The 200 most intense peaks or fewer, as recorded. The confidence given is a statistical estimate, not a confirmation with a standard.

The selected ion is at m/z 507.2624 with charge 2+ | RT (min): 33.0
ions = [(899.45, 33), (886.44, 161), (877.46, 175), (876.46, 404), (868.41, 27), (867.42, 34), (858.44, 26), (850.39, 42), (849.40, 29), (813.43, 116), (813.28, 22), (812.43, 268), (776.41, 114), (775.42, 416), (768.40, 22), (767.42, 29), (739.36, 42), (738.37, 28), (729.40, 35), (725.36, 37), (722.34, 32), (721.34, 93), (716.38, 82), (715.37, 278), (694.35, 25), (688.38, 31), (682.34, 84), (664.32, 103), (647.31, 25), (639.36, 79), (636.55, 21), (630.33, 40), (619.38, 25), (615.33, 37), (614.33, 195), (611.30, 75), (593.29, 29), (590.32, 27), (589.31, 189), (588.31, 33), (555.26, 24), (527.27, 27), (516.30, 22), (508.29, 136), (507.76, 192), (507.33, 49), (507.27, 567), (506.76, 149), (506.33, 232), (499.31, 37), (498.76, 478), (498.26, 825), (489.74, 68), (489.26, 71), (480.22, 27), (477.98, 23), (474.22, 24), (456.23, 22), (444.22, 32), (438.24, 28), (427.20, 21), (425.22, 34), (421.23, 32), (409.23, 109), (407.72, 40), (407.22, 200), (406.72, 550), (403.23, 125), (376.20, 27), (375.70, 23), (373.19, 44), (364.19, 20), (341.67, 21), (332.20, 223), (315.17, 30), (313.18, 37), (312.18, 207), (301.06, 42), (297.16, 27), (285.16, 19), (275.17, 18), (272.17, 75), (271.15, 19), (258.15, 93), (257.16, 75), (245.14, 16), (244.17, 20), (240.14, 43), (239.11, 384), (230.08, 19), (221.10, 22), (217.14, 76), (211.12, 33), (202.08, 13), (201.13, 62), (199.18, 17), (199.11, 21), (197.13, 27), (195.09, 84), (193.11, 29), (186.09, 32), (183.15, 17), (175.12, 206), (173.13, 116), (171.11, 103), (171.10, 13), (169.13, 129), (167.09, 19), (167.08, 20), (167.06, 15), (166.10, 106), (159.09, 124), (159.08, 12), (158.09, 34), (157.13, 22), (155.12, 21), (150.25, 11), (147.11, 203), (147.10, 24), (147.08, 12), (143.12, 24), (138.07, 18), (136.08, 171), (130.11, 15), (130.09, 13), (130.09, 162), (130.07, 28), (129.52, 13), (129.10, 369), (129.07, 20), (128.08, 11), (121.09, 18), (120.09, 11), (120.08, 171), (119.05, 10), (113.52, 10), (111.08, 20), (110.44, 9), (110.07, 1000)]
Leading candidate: HTSVWAGQK
Estimated probability: 99%
Mods: none
Chemical formula: C45H68N14O13
Calculated monoisotopic mass: 1012.5090 Da
Explained intensity: 55%
Taxon: Homo sapiens
Observed mass: 1012.510 Da
Order taken from the database: none
Assigned peaks:
147.11 → y1+
275.17 → y2+
332.20 → y3+
403.23 → y4+
589.31 → y5+
688.38 → y6+
775.42 → y7+
876.46 → y8+
239.11 → b2+
425.22 → b4+
611.30 → b5+
682.34 → b6+
341.67 → b6++
739.36 → b7+
867.42 → b8+
129.10 → y1-H2O+
130.09 → y1-NH3+
257.16 → y2-H2O+
258.15 → y2-NH3+
315.17 → y3-NH3+
221.10 → b2-H2O+
593.29 → b5-H2O+
664.32 → b6-H2O+
721.34 → b7-H2O+
849.40 → b8-H2O+
850.39 → b8-NH3+
211.12 → a2+
498.26 → p-H2O++
507.27 → p++
129.07 → internal AG
158.09 → internal GQ-CO
186.09 → internal GQ
373.19 → internal SVW
444.22 → internal SVWA
110.07 → imm. H
159.09 → imm. W
111.08 → imm. H isotope
498.76 → p-H2O++ isotope
507.76 → p++ isotope
722.34 → b7-H2O+ isotope
776.41 → y7+ isotope
877.46 → y8+ isotope

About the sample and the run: The sample originates from Homo sapiens. Tandem mass spectra were obtained by HCD.